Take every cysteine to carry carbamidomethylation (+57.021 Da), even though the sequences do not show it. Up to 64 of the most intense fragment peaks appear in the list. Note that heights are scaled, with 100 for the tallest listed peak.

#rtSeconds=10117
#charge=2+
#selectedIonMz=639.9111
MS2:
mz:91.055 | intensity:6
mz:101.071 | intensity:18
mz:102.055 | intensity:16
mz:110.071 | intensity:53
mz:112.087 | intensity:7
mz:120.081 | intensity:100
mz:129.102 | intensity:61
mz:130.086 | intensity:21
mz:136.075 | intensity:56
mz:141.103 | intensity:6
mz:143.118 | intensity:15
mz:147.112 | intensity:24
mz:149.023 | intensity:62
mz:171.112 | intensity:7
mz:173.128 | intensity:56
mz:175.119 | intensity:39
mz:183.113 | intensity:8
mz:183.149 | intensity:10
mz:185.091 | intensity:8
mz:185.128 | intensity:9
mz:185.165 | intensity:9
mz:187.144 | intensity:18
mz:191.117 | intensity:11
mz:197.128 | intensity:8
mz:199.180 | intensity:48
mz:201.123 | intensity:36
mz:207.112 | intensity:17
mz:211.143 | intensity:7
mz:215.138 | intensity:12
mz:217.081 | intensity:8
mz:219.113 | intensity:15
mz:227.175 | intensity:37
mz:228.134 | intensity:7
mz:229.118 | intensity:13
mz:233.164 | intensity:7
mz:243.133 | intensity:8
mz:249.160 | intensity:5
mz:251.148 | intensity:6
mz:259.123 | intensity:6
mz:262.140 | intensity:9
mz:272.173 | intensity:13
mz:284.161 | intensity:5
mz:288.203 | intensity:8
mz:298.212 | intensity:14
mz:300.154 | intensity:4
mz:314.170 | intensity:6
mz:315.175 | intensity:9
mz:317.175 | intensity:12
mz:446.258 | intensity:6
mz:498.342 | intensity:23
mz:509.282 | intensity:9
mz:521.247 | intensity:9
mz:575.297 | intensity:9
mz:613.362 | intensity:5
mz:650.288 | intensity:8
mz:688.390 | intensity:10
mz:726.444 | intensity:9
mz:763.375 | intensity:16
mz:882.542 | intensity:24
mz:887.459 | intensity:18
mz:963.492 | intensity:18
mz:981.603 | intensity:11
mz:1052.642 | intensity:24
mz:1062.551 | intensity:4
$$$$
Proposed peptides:
  LIAVGVIDLLPR - confident
Molecular formula: C60H107N15O15
Theoretical neutral mass: 1277.8071 Da
Precursor error: +0.4 ppm
Explained intensity: 23%
Bond coverage: 8 of 11
Measured neutral mass: 1277.808 Da
Order not fixed by the main ion series: G5-V6
Explained peaks: a2 = 199.180 | y1 = 175.119 | b2 = 227.175 | y10 = 1052.642 | y8 = 882.542 | y4 = 498.342 | b3 = 298.212 | y2 = 272.173 | y9 = 981.603 | y6 = 726.444 | internal AVG = 228.134 | immonium R-NH3 = 112.087 | y5 = 613.362

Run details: Species sampled: Schistosoma mansoni. Sample conditions: material: male posterior third (back end); time: adult, 45 days after mouse infection; sex: male. The enzyme used for digestion was trypsin.